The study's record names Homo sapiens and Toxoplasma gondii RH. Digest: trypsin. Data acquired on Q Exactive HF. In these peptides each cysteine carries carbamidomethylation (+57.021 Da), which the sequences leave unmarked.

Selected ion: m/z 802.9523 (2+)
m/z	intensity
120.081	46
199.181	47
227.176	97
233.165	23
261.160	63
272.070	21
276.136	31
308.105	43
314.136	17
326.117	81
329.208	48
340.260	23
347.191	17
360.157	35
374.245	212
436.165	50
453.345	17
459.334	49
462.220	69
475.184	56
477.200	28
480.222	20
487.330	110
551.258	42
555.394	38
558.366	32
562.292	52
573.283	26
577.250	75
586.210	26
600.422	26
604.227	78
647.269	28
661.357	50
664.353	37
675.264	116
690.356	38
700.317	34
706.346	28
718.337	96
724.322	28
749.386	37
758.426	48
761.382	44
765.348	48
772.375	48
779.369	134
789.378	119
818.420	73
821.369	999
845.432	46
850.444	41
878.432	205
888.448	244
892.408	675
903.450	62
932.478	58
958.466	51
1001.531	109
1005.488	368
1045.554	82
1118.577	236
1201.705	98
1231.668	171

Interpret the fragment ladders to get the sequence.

The precursor ion at m/z 802.9523 carries charge 2+, so its neutral mass is 1603.890 Da.

The y series goes from the C-terminus, and its starting value is water plus a proton (19.018):
y? 347.191: +328.173 = an unread stretch
y? 462.220: +115.029 = D
y? 577.250: +115.030 = D
y? 724.322: +147.072 = F
y? 821.369: +97.047 = P
y? 892.408: +71.039 = A
y? 1005.488: +113.080 = L/I
y? 1118.577: +113.089 = L/I
y? 1231.668: +113.091 = L/I
Last y ion to whole peptide (MH+): 373.23 = an unread stretch

b ions read from the N-terminal end; the starting point is a proton (1.007):
b2 227.176: +226.169 = a gap consistent with L/I + L/I
b3 374.245: +147.069 = F
b4 487.330: +113.085 = L/I

Putting the steps together: {226.169}FLLLAPFDD{328.173}. This is not a full sequence. Mass does not tell L from I, so L stands for either.

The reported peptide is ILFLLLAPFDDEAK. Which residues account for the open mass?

226.169 = IL (calculated 226.168)
328.173 = EAK (calculated 328.175)
The peptide's calculated mass is 1603.886 Da.

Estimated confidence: very high, 99%
Peak annotations: y3 347.191 | y4 462.220 | y5 577.250 | y6 724.322 | y7 821.369 | y8 892.408 | y9 1005.488 | y10 1118.577 | y11 1231.668 | b2 227.176 | b3 374.245 | b4 487.330 | a2 199.181 | a4 459.334 | internal-LF-CO 233.165 | internal-LF 261.160 | internal-LLL 340.260 | internal-PFD 360.157 | internal-PFDD 475.184 | internal-PFDDE 604.227 | internal-PFDDEA 675.264 | immonium F 120.081